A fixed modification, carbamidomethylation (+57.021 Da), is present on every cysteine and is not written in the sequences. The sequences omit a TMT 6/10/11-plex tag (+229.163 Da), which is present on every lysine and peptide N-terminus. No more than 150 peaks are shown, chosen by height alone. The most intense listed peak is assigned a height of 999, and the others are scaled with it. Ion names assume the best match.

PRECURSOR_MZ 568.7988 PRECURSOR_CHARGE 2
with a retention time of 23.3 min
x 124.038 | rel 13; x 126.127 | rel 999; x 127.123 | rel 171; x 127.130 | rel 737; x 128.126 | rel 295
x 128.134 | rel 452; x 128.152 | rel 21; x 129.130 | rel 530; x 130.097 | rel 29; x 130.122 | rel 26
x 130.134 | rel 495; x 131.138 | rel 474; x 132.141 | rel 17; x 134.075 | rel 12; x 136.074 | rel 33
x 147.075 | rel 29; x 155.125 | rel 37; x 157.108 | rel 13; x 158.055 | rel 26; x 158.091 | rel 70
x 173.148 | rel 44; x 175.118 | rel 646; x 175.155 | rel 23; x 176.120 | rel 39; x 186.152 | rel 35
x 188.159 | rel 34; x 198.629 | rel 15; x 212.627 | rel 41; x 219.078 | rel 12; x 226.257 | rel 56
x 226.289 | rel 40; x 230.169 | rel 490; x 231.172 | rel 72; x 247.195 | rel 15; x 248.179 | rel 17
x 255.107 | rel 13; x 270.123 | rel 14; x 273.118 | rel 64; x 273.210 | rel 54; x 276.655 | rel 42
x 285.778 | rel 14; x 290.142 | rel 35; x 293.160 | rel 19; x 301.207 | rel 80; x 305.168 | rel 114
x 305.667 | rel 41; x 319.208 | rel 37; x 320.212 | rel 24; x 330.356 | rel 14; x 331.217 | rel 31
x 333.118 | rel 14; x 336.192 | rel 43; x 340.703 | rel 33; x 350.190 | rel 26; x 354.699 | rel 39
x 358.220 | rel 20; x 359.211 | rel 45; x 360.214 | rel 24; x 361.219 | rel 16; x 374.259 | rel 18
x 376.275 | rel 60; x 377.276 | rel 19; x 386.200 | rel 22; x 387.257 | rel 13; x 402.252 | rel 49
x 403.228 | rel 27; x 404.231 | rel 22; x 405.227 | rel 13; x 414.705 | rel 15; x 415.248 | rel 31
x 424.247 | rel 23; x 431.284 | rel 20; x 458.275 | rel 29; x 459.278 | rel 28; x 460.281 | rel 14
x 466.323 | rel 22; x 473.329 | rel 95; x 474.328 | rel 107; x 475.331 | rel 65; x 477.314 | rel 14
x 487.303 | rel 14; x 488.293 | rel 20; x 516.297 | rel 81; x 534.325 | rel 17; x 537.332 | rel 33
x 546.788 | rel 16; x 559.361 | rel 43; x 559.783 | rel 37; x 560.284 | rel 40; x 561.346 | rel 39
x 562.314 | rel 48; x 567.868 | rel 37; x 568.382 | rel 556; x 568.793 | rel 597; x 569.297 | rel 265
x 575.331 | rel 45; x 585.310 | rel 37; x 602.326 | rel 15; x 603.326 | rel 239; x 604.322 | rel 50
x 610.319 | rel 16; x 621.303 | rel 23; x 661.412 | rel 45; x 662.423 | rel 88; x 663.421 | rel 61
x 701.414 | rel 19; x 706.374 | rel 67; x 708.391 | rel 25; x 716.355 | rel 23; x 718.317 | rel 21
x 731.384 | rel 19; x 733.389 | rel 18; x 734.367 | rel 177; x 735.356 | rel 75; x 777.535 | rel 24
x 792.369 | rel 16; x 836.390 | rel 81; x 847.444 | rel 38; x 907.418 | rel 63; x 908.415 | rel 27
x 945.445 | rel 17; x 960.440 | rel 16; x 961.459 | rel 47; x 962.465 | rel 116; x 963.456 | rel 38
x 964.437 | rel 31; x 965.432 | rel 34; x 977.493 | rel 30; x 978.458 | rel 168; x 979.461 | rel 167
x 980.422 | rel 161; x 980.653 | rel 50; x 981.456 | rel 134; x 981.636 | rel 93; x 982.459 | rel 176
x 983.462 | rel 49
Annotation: reporter (126.127) | reporter (127.123) | reporter (127.130) | reporter (128.126) | reporter (128.134) | reporter (129.130) | reporter (130.134) | reporter (131.138) | reporter M+1 (132.141) | y(1)-H2O+ (157.108) | y(1)-NH3+ (158.091) | y(1)+ (175.118) | y(1)+ M+1 (176.120) | cleaved tag (230.169) | cleaved tag M+1 (231.172) | y(2)-NH3+ (273.118) | a(1)+ (273.210) | y(2)+ (290.142) | b(1)+ (301.207) | a(2)+ (374.259) | y(3)-NH3+ (386.200) | b(2)+ (402.252) | y(3)+ (403.228) | a(3)+ (488.293) | b(3)+ (516.297) | prec-H2O++ (559.783) | prec-NH3++ (560.284) | prec++ (568.793) | prec++ M+1 (569.297) | a(4)+ (575.331) | b(4)-H2O+ (585.310) | b(4)+ (603.326) | y(5)+ (621.303) | a(5)+ (706.374) | b(5)-H2O+ (716.355) | y(6)-NH3+ (718.317) | b(5)+ (734.367) | y(7)+ (836.390) | b(6)+ (847.444) | b(7)-NH3+ (945.445) | b(7)+ (962.465)
Sequence: ATNSMIDR (confidence 99%)
Modified residues: only the fixed ones
Monoisotopic mass: 1135.5858 Da
Mass error: -2.5 ppm
Bonds covered: 7 of 7
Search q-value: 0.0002
Source protein: Neural cell adhesion molecule L1 (L1CAM, P32004)
Protein positions: 231-238
Organism: Homo sapiens
Order not fixed by the main ion series: none

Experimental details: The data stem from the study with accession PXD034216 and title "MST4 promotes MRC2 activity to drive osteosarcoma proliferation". Species sampled: Homo sapiens. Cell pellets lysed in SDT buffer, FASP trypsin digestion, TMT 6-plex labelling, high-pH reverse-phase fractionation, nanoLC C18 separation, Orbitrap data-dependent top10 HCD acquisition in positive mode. Sample conditions: strain: SaOS-2; material: osteosarcoma cells; tmt mix: MST4 overexpression and empty vector control, three replicates each. The digest was prepared with trypsin. Spectra were recorded on Orbitrap Fusion using HCD fragmentation.